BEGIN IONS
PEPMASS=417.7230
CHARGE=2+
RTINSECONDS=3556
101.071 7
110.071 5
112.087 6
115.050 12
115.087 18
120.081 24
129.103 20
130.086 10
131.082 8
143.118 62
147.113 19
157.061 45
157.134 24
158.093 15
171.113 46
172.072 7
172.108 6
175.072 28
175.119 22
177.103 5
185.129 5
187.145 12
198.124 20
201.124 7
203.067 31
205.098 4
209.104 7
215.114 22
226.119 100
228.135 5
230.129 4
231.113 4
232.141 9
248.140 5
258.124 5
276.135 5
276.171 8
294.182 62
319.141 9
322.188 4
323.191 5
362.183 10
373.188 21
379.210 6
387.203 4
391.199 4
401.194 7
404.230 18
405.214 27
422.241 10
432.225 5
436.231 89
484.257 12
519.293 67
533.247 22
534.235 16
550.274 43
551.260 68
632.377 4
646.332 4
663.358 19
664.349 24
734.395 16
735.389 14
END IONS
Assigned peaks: 101.07 (Imm-Q) | 120.08 (Imm-F) | 129.10 (y1-H2O) | 130.09 (y1-NH3) | 147.11 (y1) | 175.07 (a2) | 203.07 (b2) | 276.17 (y2-H2O) | 294.18 (y2) | 373.19 (int. PQF) | 404.23 (y3-H2O) | 405.21 (y3-NH3) | 422.24 (y3) | 519.29 (y4) | 632.38 (y5)
Putative peptide: SDIPQFK
Conf.: very high, 99%
Modifications: none
Monoisotopic mass: 833.4283 Da
Precursor mass error: +3.7 ppm
Share of listed intensity explained: 29%
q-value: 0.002
Protein match: Large ribosomal subunit protein bL19 (rplS, Q8RG80)
Organism: Fusobacterium nucleatum
Measured neutral mass: 833.431 Da
Order taken from the database: S1-D2

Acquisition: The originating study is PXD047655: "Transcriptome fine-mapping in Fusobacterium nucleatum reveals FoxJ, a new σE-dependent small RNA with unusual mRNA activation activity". organism=Fusobacterium nucleatum subsp. nucleatum ATCC 23726. Experimental condition: strain: ATCC 23726; material: cells; genome: NZ_CP028109.1. Digestion was done with trypsin. The fragmentation method was HCD, and the measurements were made on Orbitrap Fusion.